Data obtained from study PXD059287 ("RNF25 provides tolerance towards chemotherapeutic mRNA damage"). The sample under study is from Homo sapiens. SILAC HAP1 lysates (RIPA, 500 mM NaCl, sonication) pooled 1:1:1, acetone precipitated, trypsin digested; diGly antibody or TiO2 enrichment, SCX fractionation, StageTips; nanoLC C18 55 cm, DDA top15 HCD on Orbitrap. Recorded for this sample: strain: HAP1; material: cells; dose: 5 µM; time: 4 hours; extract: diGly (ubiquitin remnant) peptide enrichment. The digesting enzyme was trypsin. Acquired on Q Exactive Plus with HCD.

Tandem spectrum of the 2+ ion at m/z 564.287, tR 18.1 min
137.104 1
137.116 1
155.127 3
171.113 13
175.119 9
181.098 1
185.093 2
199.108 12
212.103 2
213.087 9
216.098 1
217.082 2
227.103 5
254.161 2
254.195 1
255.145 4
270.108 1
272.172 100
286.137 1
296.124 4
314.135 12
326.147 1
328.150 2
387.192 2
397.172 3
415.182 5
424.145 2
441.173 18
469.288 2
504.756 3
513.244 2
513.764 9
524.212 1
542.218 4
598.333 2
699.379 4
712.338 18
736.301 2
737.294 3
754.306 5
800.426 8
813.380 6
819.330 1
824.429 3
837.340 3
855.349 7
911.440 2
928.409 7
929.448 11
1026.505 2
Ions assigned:
ion	m/z
a2	171.113
b2	199.108
y9(2+)	513.764
y7	800.426
y6	699.379
y1	155.127
y9-H2O(2+)	504.756
b3	328.150
y5	598.333
y4	469.288
b2-H2O	181.098
y1-H2O	137.116
y2	254.195
Top hit: TPETTESQVK(+8) (0.99)
Modified residues: a heavy SILAC label on K10; Intensity explained: 19%; Backbone bonds with an ion: 8 of 9; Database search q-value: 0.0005; Protein match: TATA element modulatory factor (TMF1, P82094); Residues the ladder does not order: S7-Q8